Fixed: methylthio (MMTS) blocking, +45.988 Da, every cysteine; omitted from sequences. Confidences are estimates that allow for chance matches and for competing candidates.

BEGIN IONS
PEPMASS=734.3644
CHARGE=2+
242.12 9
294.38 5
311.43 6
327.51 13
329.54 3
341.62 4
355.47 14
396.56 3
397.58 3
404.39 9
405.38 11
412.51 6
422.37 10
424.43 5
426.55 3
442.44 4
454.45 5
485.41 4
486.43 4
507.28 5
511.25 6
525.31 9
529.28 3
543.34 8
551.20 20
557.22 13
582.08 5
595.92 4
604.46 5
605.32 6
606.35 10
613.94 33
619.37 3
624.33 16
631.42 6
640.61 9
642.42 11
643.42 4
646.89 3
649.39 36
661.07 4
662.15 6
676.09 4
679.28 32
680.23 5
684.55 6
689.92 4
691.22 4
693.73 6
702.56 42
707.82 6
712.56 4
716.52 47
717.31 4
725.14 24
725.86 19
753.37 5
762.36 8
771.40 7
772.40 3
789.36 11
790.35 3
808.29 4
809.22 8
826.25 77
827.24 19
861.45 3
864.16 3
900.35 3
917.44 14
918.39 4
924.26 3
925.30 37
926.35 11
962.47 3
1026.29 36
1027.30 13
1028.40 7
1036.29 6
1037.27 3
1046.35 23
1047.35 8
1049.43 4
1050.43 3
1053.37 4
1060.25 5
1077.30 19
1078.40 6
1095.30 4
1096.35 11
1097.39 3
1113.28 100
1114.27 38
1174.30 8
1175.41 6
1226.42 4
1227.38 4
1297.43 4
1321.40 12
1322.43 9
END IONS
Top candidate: VAAISTVM[+15.9949]QEQM[+15.9949]K
Assignment confidence: 99%
Modifications: oxidation on M8 and oxidation on M12 | Formula: C60H106N16O22S2 | Share of listed intensity explained: 64% | Protein match: SP14.73 (BEMITA_LOCUS4803, A0A7S5LK75) | Protein positions: 67-79 | Observed mass: 1466.714 Da | Order taken from the database: V1-A2
What each peak is: {"b3+": 242.12, "y3+": 422.37, "b6-H2O+": 525.31, "b6+": 543.34, "y4+": 551.20, "y9++": 557.22, "y10++": 613.94, "b7-H2O+": 624.33, "b7+": 642.42, "b7+ M+1": 643.42, "y11++": 649.39, "y5-NH3+": 662.15, "y5+": 679.28, "y5+ M+1": 680.23, "prec-H2O++": 725.14, "b8-H2O+": 771.40, "b8-H2O+ M+1": 772.40, "b8+": 789.36, "b8+ M+1": 790.35, "y6-H2O+": 808.29, "y6-NH3+": 809.22, "y6+": 826.25, "y6+ M+1": 827.24, "b9-NH3+": 900.35, "b9+": 917.44, "b9+ M+1": 918.39, "y7+": 925.30, "y7+ M+1": 926.35, "y8+": 1026.29, "y8+ M+1": 1027.30, "b10+": 1046.35, "b10+ M+1": 1047.35, "y9-H2O+": 1095.30, "y9-NH3+": 1096.35, "y9-NH3+ M+1": 1097.39, "y9+": 1113.28, "y9+ M+1": 1114.27, "b11+": 1174.30, "b11+ M+1": 1175.41, "y10+": 1226.42, "y11+": 1297.43, "b12+": 1321.40, "b12+ M+1": 1322.43}

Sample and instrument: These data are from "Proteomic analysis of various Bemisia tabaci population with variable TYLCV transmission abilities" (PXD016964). The sample material stems from Bemisia tabaci. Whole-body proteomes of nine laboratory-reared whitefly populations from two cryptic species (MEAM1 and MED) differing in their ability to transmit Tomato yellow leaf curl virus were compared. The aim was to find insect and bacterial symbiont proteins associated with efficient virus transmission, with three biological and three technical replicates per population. Sample conditions: material: whole adult insects; medium: cotton seedlings. Proteins were digested with trypsin. Instrument used: LTQ Orbitrap Velos. Fragment masses are of low resolution, good to about 0.5 m/z.